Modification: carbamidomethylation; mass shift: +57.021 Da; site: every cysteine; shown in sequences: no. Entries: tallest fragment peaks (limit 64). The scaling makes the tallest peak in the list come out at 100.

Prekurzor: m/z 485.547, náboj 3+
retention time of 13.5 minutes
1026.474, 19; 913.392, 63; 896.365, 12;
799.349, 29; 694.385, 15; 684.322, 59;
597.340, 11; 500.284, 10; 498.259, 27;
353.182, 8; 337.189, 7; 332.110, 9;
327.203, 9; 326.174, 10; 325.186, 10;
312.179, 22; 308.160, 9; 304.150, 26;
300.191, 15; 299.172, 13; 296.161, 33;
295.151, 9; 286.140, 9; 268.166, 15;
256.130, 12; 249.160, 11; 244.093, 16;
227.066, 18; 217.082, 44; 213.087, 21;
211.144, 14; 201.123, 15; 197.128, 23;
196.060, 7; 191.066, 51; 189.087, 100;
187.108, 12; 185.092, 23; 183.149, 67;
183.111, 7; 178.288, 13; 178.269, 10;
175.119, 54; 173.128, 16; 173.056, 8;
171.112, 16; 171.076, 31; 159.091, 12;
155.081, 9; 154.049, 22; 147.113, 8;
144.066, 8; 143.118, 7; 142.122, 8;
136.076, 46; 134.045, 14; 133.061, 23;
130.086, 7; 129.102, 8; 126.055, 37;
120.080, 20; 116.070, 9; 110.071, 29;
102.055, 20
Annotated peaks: [(175.119, "y1 +R"), (312.179, "y2 +H"), (498.259, "y3 +W"), (684.322, "y5 +GE"), (799.349, "y6 +D"), (913.392, "y7 +N"), (1026.474, "y8 +I"), (217.082, "b2 +SE"), (332.110, "b3 +D"), (295.151, "y2-NH3"), (896.365, "y7-NH3"), (189.087, "a2"), (325.186, "internal PIN"), (326.174, "internal DPI"), (102.055, "imm E"), (110.071, "imm H"), (159.091, "imm W")]
Peptide candidates:
1) SEDPINDGEWHR, 99%
Formula: C61H87N19O23
Theoretical neutral mass: 1453.6222 Da
Explained intensity: 40%
Backbone bonds with an ion: 9 of 11
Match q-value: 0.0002
Protein's organism: Homo sapiens
Measured neutral mass: 1453.619 Da

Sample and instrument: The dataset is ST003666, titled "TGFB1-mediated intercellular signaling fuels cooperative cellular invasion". The sample comes from Homo sapiens. Conditions of this sample: material: conditioned medium; strain: follower subpopulation. Digestion of the proteins employed trypsin. Instrument used: Thermo Orbitrap Fusion Lumos Tribrid. Fragmentation used: HCD.